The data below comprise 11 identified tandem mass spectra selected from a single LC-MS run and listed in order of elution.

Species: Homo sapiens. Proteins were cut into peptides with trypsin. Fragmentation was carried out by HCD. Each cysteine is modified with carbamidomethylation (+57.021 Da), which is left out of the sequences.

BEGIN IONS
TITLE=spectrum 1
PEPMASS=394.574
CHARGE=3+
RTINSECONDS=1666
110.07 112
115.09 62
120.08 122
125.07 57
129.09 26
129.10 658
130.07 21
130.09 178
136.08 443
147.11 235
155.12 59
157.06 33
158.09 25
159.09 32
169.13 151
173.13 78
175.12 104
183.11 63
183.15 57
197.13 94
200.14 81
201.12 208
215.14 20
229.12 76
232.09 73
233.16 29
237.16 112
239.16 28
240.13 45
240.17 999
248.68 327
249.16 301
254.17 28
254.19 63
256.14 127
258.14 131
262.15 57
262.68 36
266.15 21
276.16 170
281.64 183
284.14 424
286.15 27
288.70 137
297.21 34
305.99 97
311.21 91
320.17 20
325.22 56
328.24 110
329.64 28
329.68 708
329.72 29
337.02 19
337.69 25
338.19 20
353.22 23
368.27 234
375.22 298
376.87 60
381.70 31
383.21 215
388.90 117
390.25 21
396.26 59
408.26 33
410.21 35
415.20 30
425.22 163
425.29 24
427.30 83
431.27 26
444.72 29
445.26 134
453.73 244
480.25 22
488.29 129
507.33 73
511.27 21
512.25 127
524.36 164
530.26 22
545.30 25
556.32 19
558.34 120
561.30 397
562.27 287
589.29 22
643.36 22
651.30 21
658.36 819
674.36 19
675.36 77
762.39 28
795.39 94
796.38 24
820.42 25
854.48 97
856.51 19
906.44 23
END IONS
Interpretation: KAKPVPWVEK [almost certain, 99%]
Modifications: none
Calculated mass: 1180.6968 Da
From protein: Replication factor C subunit 4 (RFC4, P35249)
Taxon: Homo sapiens
Matched peaks:
y1 147.11
y2 276.16
y3 375.22
y4 561.30
y5 658.36
y5^2 329.68
y7 854.48
b2 200.14
b3 328.24
b4 425.29
b5 524.36
b5^2 262.68
b6^2 311.21
y1-H2O 129.10
y1-NH3 130.09
y2-H2O 258.14
b2-NH3 183.11
b4-NH3 408.26
b5-NH3 507.33
b5-NH3^2 254.17
precursor-NH3^3 388.90
int KPV 325.22
int VPW 383.21
int AKPV 396.26
int WVE 415.20
int PWVE 512.25
W immonium 159.09

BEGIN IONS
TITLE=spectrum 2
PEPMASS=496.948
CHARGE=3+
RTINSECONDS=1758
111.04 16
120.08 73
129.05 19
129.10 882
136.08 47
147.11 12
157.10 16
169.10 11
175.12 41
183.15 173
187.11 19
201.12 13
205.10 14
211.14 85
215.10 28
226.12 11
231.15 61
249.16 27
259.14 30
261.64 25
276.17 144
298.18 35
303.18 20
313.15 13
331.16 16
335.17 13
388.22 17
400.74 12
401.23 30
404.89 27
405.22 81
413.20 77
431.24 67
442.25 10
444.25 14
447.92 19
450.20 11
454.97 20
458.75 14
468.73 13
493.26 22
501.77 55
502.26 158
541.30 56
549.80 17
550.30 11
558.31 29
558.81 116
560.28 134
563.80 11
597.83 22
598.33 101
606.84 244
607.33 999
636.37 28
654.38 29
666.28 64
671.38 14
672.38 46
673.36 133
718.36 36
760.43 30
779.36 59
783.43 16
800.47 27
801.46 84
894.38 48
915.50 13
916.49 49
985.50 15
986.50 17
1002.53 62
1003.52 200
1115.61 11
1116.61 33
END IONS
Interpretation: FKPLSDKIQ[Deamidated]QQR [highly likely, 85%]
Modifications: deamidation on Q9
Calculated mass: 1487.8096 Da
From protein: Replication factor C subunit 4 (RFC4, P35249)
Taxon: Homo sapiens
Matched peaks:
y1 175.12
y2 303.18
y3 431.24
y4 560.28
y5 673.36
y6 801.46
y6^2 401.23
y7 916.49
y7^2 458.75
y8 1003.52
y8^2 502.26
y9 1116.61
y9^2 558.81
y10^2 607.33
y10^3 405.22
y11^2 671.38
y11^3 447.92
b2 276.17
y8-H2O 985.50
y8-NH3 986.50
y8-H2O^2 493.26
y9-H2O^2 549.80
y9-NH3^2 550.30
y10-H2O^2 598.33
b2-NH3 259.14
int PL-CO 183.15
int LS 201.12
int PL 211.14
int PLS 298.18
int SDK-H2O 313.15
int SDK 331.16
int PLSD 413.20
int LSDK 444.25
int PLSDK 541.30
int PLSDKI 654.38
F immonium 120.08

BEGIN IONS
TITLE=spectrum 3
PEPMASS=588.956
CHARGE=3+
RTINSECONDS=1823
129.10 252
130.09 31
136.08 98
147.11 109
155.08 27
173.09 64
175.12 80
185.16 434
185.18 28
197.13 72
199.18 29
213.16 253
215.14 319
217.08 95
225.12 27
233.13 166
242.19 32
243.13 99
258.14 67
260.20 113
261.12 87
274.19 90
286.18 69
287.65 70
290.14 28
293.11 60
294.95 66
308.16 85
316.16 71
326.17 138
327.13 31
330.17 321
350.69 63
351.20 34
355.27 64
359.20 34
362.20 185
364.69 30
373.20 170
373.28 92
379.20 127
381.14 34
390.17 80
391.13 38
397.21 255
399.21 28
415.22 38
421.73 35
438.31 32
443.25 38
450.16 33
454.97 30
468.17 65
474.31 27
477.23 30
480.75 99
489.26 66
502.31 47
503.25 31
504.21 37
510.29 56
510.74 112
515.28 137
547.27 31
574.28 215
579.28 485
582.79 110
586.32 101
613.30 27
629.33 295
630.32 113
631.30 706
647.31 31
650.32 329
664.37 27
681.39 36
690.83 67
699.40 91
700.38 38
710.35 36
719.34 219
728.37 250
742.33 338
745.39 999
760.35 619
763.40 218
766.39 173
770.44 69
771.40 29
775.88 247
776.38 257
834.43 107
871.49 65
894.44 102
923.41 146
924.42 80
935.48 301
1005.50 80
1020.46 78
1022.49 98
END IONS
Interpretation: KLLM[Oxidation]ENPYEGPDSQK [almost certain, 99%]
Modifications: oxidation on M4
Calculated mass: 1763.8400 Da
From protein: Sister chromatid cohesion protein DCC1 (DSCC1, Q9BVC3)
Taxon: Homo sapiens
Matched peaks:
y1 147.11
y3 362.20
y4 477.23
y5 574.28
y5^2 287.65
y6 631.30
y6^2 316.16
y7 760.35
y8 923.41
y9 1020.46
y9^2 510.74
b2 242.19
b3 355.27
b4 502.31
b6 745.39
b6^2 373.20
b7^2 421.73
y1-H2O 129.10
y1-NH3 130.09
y2-NH3 258.14
y3-NH3^2 173.09
y6-H2O 613.30
y7-H2O 742.33
b4-CH4SO 438.31
b6-CH4SO 681.39
b6-NH3 728.37
b6-NH3^2 364.69
int LM[Oxidation]E 390.17
int M[Oxidation]EN 391.13
int LM[Oxidation]EN 504.21
Y immonium 136.08

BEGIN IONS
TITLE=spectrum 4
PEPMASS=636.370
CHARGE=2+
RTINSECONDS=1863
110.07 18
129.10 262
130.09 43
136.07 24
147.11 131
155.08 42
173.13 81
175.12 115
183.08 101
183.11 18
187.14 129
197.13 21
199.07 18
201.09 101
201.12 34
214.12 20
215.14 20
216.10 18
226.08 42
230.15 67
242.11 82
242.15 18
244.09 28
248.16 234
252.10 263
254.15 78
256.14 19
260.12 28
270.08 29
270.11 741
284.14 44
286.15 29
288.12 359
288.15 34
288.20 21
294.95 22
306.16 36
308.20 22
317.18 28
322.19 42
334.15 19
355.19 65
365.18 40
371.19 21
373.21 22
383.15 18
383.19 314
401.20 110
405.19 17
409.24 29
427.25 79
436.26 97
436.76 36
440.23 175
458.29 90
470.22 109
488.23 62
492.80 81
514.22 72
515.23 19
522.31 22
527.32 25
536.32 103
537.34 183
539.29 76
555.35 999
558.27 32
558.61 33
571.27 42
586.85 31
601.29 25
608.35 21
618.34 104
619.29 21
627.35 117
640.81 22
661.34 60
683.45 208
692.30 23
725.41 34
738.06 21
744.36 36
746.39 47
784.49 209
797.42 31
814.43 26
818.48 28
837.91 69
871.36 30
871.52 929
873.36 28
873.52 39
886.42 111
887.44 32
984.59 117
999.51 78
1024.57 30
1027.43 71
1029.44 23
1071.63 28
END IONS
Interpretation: [Acetyl]-GTSISTKPPLTK [highly likely, 90%]
Modifications: acetylation on the N-terminus
Calculated mass: 1270.7133 Da
From protein: Replication factor C subunit 4 (RFC4, P35249)
Taxon: Homo sapiens
Matched peaks:
y1 147.11
y2 248.16
y4 458.29
y5 555.35
y6 683.45
y7 784.49
y8 871.52
y8^2 436.26
y9 984.59
y9^2 492.80
y10 1071.63
y10^2 536.32
y11^2 586.85
b2 201.09
b3 288.12
b4 401.20
b5 488.23
b8 814.43
b10 1024.57
y1-H2O 129.10
y1-NH3 130.09
y2-H2O 230.15
y5-H2O 537.34
y8-H2O^2 427.25
y10-H2O^2 527.32
b2-H2O 183.08
b3-H2O 270.11
b4-H2O 383.19
b5-H2O 470.22
b6-H2O 571.27
a3 260.12
a4 373.21
precursor-H2O^2 627.35
int SI-CO 173.13
int SI-H2O 183.11
int LT-CO 187.14
int LT-H2O 197.13
int SI 201.12
int LT 215.14
int PPL 308.20
int STK 317.18
int PPLT 409.24

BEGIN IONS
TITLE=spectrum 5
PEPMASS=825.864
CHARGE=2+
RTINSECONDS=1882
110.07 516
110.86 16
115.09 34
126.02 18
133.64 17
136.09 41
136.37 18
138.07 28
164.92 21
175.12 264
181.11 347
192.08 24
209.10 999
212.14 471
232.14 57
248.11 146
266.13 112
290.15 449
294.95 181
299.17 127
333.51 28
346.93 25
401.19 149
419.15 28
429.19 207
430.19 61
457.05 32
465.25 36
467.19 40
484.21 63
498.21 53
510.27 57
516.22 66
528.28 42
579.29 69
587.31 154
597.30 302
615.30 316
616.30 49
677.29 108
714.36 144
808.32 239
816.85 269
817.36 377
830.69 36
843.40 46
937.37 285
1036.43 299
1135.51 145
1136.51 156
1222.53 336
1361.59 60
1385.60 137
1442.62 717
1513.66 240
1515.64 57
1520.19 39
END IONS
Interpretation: HAGYSVVEMNASDDR [almost certain, 99%]
Modifications: none
Calculated mass: 1649.7104 Da
From protein: Chromosome transmission fidelity protein 18 homolog (CHTF18, Q8WVB6)
Taxon: Homo sapiens
Matched peaks:
y1 175.12
y2 290.15
y6 677.29
y7 808.32
y8 937.37
y9 1036.43
y10 1135.51
y11 1222.53
y12 1385.60
y13 1442.62
y14 1513.66
b2 209.10
b3 266.13
b4 429.19
b5 516.22
b7 714.36
b8 843.40
b13 1361.59
b3-H2O 248.11
b5-H2O 498.21
a2 181.11
a4 401.19
precursor-H2O^2 816.85
precursor-NH3^2 817.36
H immonium 110.07
y10 M+1 1136.51

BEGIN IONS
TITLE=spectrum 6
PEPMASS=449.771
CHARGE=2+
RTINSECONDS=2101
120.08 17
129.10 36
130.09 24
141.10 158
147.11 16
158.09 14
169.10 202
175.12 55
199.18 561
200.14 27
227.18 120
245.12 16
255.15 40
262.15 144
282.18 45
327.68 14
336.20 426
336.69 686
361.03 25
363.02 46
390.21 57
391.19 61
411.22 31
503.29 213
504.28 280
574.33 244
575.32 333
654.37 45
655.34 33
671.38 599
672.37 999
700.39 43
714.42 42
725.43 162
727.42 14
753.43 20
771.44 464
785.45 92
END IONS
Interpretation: IIPALQ[Deamidated]SR [almost certain, 99%]
Modifications: deamidation on Q6
Calculated mass: 897.5284 Da
From protein: Replication factor C subunit 5 (RFC5, P40937)
Taxon: Homo sapiens
Matched peaks:
y1 175.12
y2 262.15
y3 391.19
y4 504.28
y5 575.32
y6 672.37
y6^2 336.69
y7 785.45
b2 227.18
y1-NH3 158.09
y2-NH3 245.12
y6-NH3 655.34
y6-H2O^2 327.68
a2 199.18
int PA-CO 141.10
int PA 169.10
int IPA 282.18
int PALQ[Deamidated] 411.22

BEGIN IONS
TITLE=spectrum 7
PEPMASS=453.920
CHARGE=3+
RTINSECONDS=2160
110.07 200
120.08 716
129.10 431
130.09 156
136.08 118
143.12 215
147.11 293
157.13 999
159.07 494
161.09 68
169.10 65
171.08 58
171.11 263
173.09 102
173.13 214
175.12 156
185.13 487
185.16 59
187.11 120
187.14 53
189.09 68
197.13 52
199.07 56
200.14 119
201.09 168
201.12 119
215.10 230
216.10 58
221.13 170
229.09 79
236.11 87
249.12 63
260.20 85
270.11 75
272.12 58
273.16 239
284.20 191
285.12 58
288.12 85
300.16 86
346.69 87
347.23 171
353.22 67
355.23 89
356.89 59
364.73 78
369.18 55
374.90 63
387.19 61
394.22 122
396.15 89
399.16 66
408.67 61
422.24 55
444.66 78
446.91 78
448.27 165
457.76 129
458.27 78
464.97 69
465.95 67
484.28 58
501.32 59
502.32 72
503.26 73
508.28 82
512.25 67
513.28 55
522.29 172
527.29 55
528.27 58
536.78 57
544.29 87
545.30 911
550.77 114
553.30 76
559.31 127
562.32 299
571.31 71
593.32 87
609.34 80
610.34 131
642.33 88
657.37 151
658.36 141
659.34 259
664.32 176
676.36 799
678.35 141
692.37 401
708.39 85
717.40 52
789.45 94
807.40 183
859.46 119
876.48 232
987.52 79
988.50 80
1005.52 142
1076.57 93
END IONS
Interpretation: AIVAESLNNTSIK [almost certain, 99%]
Modifications: none
Calculated mass: 1358.7405 Da
From protein: Replication factor C subunit 1 (RFC1, P35251)
Taxon: Homo sapiens
Matched peaks:
y1 147.11
y2 260.20
y3 347.23
y5 562.32
y6 676.36
y7 789.45
y8 876.48
y9 1005.52
y9^2 503.26
y10 1076.57
b2 185.13
b3 284.20
b4 355.23
b5 484.28
b6 571.31
y1-H2O 129.10
y1-NH3 130.09
y6-H2O 658.36
y6-NH3 659.34
y8-NH3 859.46
y9-H2O 987.52
y9-NH3 988.50
b6-H2O 553.30
a2 157.13
int AES-H2O 270.11
int AES 288.12
int VAE 300.16
int VAES 387.19

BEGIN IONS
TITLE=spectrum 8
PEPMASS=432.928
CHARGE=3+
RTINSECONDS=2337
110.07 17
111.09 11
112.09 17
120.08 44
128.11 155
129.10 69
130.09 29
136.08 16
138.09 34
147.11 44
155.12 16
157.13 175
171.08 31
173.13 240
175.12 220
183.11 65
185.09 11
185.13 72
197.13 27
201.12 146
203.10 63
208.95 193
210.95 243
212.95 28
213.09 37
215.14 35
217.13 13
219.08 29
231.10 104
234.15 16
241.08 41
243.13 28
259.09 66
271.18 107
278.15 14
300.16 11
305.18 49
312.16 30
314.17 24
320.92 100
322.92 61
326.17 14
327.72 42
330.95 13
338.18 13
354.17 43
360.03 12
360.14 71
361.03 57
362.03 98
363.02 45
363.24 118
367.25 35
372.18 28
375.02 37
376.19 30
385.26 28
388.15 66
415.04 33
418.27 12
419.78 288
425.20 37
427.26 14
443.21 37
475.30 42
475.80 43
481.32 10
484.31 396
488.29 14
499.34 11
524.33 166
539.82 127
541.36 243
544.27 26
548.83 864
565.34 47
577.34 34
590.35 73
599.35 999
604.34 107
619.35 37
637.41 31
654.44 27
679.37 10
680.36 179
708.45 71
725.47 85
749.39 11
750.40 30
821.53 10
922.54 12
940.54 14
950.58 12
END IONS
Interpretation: VTEEIAIPLRR [almost certain, 99%]
Modifications: none
Calculated mass: 1295.7561 Da
From protein: ATPase family AAA domain-containing protein 5 (ATAD5, Q96QE3)
Taxon: Homo sapiens
Matched peaks:
y1 175.12
y4 541.36
y4^2 271.18
y5 654.44
y5^2 327.72
y6 725.47
y6^2 363.24
y7^2 419.78
y8^2 484.31
y9^2 548.83
y10^2 599.35
b2 201.12
y4-NH3 524.33
y5-NH3 637.41
y6-NH3 708.45
y8-NH3 950.58
y8-H2O^2 475.30
y9-H2O^2 539.82
y10-H2O^2 590.35
b2-H2O 183.11
b3-H2O 312.16
a2 173.13
int IA-CO 157.13
int IA 185.13
int TE-CO 203.10
int TE-H2O 213.09
int EI-CO 215.14
int TE 231.10
int EE-H2O 241.08
int EI 243.13
int EE 259.09
int EEI-H2O 354.17
int TEE 360.14
int PLR 367.25
int EEI 372.18
int EEIA 443.21
R-NH3 immonium 112.09
y8-H2O^2 M+1 475.80

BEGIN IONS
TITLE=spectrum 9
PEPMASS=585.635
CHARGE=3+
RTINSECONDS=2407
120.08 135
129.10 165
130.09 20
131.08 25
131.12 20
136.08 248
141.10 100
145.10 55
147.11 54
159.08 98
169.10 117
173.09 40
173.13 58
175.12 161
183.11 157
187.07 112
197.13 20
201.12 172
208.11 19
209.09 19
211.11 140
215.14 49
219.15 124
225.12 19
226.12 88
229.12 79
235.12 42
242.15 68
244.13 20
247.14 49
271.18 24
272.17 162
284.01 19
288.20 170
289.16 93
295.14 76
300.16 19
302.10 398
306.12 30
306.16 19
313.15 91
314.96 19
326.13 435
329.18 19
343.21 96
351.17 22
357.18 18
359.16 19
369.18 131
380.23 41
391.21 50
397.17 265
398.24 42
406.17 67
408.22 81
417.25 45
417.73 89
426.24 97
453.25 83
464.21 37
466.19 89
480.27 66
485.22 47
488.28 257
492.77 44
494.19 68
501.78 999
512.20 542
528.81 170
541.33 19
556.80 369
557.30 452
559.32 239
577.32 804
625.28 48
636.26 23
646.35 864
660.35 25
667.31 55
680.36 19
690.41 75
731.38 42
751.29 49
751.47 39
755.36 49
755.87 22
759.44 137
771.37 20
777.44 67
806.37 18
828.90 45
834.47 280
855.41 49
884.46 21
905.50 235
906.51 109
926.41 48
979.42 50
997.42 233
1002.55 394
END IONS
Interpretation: [Gln->pyro-Glu]-QVDADLQPAGSLPHAPR [almost certain, 99%]
Modifications: cyclisation to pyroglutamate on the N-terminus
Calculated mass: 1753.8747 Da
From protein: Chromosome transmission fidelity protein 18 homolog (CHTF18, Q8WVB6)
Taxon: Homo sapiens
Matched peaks:
y1 175.12
y2 272.17
y3 343.21
y4 480.27
y5 577.32
y5^2 289.16
y6 690.41
y7 777.44
y8^2 417.73
y9 905.50
y9^2 453.25
y10 1002.55
y10^2 501.78
b2 211.11
b3 326.13
b4 397.17
b5 512.20
b6 625.28
y10-H2O^2 492.77
y11-H2O^2 556.80
y11-NH3^2 557.30
b5-H2O 494.19
a2 183.11
a4 369.18
int PA-CO 141.10
int DA-CO 159.08
int PA 169.10
int SL-CO 173.13
int DA 187.07
int SL 201.12
int QP 226.12
int DL 229.12
int PH 235.12
int LQ 242.15
int ADL 300.16
int DAD 302.10
int PHA 306.16
int PAGS 313.15
int AGSL 329.18
int DLQ 357.18
int PAGSL 426.24

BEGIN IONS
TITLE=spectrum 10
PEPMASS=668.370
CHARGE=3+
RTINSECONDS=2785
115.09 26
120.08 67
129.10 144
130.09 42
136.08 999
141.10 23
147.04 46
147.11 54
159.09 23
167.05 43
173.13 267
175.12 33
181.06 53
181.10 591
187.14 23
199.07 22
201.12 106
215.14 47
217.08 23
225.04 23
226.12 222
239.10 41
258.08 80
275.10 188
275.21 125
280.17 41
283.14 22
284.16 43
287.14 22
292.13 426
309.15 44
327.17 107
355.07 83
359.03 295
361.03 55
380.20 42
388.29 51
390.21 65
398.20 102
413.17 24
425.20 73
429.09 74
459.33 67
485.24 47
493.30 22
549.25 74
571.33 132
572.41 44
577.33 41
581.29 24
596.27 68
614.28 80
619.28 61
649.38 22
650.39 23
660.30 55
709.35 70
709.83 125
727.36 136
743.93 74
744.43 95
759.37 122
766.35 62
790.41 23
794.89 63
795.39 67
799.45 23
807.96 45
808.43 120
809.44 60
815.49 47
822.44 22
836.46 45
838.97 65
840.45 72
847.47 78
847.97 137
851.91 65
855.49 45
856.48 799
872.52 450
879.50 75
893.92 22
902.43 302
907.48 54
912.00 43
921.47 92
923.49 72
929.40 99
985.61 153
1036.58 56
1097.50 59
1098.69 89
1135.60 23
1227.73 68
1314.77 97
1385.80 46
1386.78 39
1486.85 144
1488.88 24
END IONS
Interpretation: YQPQTASELIGNELAIKK [almost certain, 99%]
Modifications: none
Calculated mass: 2002.0735 Da
From protein: ATPase family AAA domain-containing protein 5 (ATAD5, Q96QE3)
Taxon: Homo sapiens
Matched peaks:
y1 147.11
y2 275.21
y3 388.29
y4 459.33
y5 572.41
y7 815.49
y8 872.52
y9 985.61
y9^2 493.30
y10 1098.69
y11 1227.73
y12 1314.77
y13 1385.80
y14 1486.85
y14^2 743.93
y15^2 807.96
y16^2 856.48
y16^3 571.33
b2 292.13
y1-H2O 129.10
y1-NH3 130.09
y8-NH3 855.49
y15-NH3^2 799.45
y16-H2O^2 847.47
y16-NH3^2 847.97
y17-NH3^2 912.00
b2-NH3 275.10
int SE-H2O 199.07
int SE 217.08
int QP 226.12
int PQT-H2O 309.15
int PQT 327.17
int PQTA 398.20
int PQTAS 485.24
int PQTASE 614.28
Y immonium 136.08
y14^2 M+1 744.43

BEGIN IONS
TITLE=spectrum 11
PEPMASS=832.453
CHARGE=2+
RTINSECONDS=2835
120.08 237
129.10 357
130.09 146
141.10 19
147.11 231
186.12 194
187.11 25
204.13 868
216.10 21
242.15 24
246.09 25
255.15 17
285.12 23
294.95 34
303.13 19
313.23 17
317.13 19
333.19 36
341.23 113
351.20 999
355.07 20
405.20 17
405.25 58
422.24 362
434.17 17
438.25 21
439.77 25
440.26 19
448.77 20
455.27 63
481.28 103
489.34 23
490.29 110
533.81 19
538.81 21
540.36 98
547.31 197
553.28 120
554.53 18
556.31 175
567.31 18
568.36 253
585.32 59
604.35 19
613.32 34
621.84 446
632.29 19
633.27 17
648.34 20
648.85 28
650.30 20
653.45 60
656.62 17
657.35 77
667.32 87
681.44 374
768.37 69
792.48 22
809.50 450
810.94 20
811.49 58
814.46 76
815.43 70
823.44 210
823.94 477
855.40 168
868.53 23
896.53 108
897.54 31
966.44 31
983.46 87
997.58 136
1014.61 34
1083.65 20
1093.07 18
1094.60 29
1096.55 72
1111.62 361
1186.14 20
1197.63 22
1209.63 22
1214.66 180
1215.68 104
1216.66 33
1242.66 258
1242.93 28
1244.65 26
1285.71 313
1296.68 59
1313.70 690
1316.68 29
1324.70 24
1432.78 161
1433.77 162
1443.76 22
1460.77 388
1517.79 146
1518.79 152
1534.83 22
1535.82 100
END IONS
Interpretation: RALNILQSTNMAFGK [almost certain, 99%]
Modifications: none
Calculated mass: 1662.8876 Da
From protein: Replication factor C subunit 5 (RFC5, P40937)
Taxon: Homo sapiens
Matched peaks:
y1 147.11
y2 204.13
y3 351.20
y4 422.24
y5 553.28
y6 667.32
y7 768.37
y8 855.40
y9 983.46
y10 1096.55
y11 1209.63
b3 341.23
b4 455.27
b5 568.36
b6 681.44
b7 809.50
b7^2 405.25
b8 896.53
b8^2 448.77
b9 997.58
b10 1111.62
b10^2 556.31
b11 1242.66
b11^2 621.84
b12 1313.70
b12^2 657.35
b13 1460.77
b14 1517.79
y1-H2O 129.10
y1-NH3 130.09
y2-H2O 186.12
y2-NH3 187.11
y3-H2O 333.19
y6-NH3 650.30
y9-NH3 966.44
b4-NH3 438.25
b7-NH3 792.48
b8-H2O^2 439.77
b8-NH3^2 440.26
b9-H2O^2 490.29
b10-NH3 1094.60
b10-H2O^2 547.31
b11-NH3^2 613.32
b12-NH3 1296.68
b13-NH3 1443.76
a3 313.23
a5 540.36
a6 653.45
a8 868.53
a11 1214.66
a12 1285.71
a13 1432.78
precursor-H2O^2 823.44
precursor-NH3^2 823.94
int QS 216.10
int LQ 242.15
int NM 246.09
int STN-H2O 285.12
int STN 303.13
int NMA 317.13
int STNM 434.17
F immonium 120.08
a13 M+1 1433.77
b14 M+1 1518.79